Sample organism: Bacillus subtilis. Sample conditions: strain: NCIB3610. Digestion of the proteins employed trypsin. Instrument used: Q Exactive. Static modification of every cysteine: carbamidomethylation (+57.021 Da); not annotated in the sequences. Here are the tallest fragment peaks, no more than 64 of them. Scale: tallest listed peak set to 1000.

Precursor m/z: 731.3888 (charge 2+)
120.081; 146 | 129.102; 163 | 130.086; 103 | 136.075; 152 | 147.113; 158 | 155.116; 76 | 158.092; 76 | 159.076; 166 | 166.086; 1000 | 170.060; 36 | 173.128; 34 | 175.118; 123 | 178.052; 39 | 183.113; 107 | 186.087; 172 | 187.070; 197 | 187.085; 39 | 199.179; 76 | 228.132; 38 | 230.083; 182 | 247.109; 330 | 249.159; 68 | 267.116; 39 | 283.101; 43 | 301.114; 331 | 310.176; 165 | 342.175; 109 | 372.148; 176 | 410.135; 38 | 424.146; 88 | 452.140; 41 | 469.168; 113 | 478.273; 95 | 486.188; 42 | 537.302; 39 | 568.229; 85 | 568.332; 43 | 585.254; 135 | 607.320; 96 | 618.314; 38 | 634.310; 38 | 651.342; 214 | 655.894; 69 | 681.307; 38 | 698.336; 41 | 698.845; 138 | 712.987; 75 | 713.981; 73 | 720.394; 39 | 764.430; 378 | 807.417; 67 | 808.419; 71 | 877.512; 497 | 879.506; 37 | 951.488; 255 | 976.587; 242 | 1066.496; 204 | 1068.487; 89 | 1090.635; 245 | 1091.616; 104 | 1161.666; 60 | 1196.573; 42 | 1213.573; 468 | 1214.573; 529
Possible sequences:
- DANANVILNNLYK - 99%
Modifications: none | Chemical formula: C64H104N18O21 | Calculated monoisotopic mass: 1460.7623 Da | Share of listed intensity explained: 43% | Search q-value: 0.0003 | Species: Bacillus subtilis | Measured neutral mass: 1460.763 Da
Fragment assignments: 877.512 y7+; 764.430 y6+; 301.114 b3+; 1090.635 y9+; 976.587 y8+; 651.342 y5+; 187.070 b2+; 372.148 b4+; 159.076 a2+; 310.176 y2+; 129.102 y1-H2O+; 147.113 y1+; 136.075 Y immonium; 585.254 b6+; 469.168 b5-NH3+; 342.175 internal-LNN; 130.086 y1-NH3+; 568.229 b6-NH3+; 1161.666 y10+; 283.101 b3-H2O+; 486.188 b5+; 698.336 b7+; 537.302 y4+; 634.310 y5-NH3+; 681.307 b7-NH3+